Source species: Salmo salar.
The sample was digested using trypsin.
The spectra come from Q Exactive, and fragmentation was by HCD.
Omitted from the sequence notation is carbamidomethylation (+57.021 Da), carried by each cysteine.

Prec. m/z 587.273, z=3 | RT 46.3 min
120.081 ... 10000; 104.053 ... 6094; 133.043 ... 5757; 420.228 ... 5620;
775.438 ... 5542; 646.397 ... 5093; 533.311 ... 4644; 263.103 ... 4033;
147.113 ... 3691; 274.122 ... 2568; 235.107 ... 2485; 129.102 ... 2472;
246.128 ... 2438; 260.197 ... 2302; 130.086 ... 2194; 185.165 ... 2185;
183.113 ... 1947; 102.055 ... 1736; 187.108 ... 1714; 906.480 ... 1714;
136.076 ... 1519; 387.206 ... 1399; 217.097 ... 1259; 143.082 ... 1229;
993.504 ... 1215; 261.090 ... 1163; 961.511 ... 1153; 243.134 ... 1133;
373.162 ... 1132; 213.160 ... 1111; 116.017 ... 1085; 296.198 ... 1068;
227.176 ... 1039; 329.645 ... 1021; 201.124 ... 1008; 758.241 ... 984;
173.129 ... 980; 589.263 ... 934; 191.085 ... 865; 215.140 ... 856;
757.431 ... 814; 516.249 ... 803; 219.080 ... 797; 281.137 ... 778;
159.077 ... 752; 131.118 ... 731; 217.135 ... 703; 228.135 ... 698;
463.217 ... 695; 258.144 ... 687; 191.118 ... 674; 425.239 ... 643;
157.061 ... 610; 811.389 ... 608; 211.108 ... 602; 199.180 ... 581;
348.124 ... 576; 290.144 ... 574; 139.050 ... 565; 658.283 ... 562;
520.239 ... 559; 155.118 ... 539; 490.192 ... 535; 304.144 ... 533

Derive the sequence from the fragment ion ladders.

The precursor appears at m/z 587.273 with charge 3+; its neutral mass is 1758.797 Da.

y series read C-terminus first; origin at water plus a proton (19.018):
y1 147.113: +128.095 = K
y2 260.197: +113.084 = L/I
y3 420.228: +160.031 = C(+57.02)
y4 533.311: +113.083 = L/I
y5 646.397: +113.086 = L/I
y6 775.438: +129.041 = E
y7 906.480: +131.042 = M
y8 993.504: +87.024 = S
Remaining mass between the last y ion and MH+: 766.30 = an unassigned stretch

b series, N-terminal end first, starting from the mass of a proton (1.007):
b2 263.103: +262.096 = maybe D + F, or M + M; order not shown
b4 463.217: +200.114 = maybe L/I + S, or T + V; order not shown
b5 520.239: +57.022 = G

b 520.239 plus y 993.504 differs from the neutral mass plus two protons by 247.07 = maybe C(+57.02) + S; order not shown

Result: [gap 262.096][gap 200.114]G[gap 247.07]SMELLCLK, incomplete where a mass is shown. Each L may be isoleucine.

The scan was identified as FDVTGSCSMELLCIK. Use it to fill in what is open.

FD accounts for the 262.096 gap (calc. 262.095).
VT accounts for the 200.114 gap (calc. 200.116).
SC[Carbamidomethyl] accounts for the 247.07 gap (calc. 247.063).
Total: 1758.799 Da calculated, 1758.797 Da from the precursor.

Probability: 0.99
What each peak is: {"immonium E": 102.055, "immonium M": 104.053, "immonium F": 120.081, "y1-H2O": 129.102, "y1-NH3": 130.086, "immonium C(cam)": 133.043, "y1": 147.113, "internal TG": 159.077, "internal VT-CO": 173.129, "internal VT-H2O": 183.113, "internal SM-CO": 191.085, "internal LL-CO": 199.180, "internal VT": 201.124, "internal EL-CO": 215.140, "internal SM": 219.080, "internal LL": 227.176, "a2": 235.107, "internal EL": 243.134, "internal LC-CO": 246.128, "internal VTG": 258.144, "y2": 260.197, "internal ME": 261.090, "b2": 263.103, "internal LC": 274.122, "internal SME": 348.124, "internal LLC": 387.206, "y3": 420.228, "b4": 463.217, "internal ELLC": 516.249, "b5": 520.239, "y4": 533.311, "b6-H2O": 589.263, "y5": 646.397, "y6-H2O": 757.431, "y6": 775.438, "y7": 906.480, "y8": 993.504}